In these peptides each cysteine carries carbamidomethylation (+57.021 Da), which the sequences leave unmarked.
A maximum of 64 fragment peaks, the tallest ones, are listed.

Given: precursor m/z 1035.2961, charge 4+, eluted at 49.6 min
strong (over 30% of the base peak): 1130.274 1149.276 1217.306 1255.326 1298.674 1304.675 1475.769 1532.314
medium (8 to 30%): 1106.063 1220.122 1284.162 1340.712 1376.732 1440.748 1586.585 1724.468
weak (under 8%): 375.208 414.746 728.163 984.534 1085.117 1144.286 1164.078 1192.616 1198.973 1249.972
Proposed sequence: NIFNGFGPEVIAQALKIDLQTAQQLQNQDDNRGNIVR [probable]
Monoisotopic mass: 4137.1356 Da | Precursor error: +4.8 ppm | Intensity explained: 74% | Bonds covered: 11 of 36 | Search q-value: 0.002
Identified fragments: y7²⁺ 414.746; y19²⁺ 1106.063; y21²⁺ +ID 1220.122; y22²⁺ +K 1284.162; y23²⁺ +L 1340.712; y26²⁺ +AQA 1475.769; y27²⁺ +I 1532.314; y30³⁺ +PEV 1130.274; y31³⁺ +G 1149.276; y33³⁺ +GF 1217.306; y34³⁺ +N 1255.326; b3 +NIF 375.208; b14-H2O 1440.748

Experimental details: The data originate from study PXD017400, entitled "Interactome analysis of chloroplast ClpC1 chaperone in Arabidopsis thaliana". The material is from Arabidopsis thaliana. Recorded for this sample: material: rosette leaf, StrepTactin affinity eluate. Digestion: trypsin. The mass spectrometer used for acquisition was Q Exactive.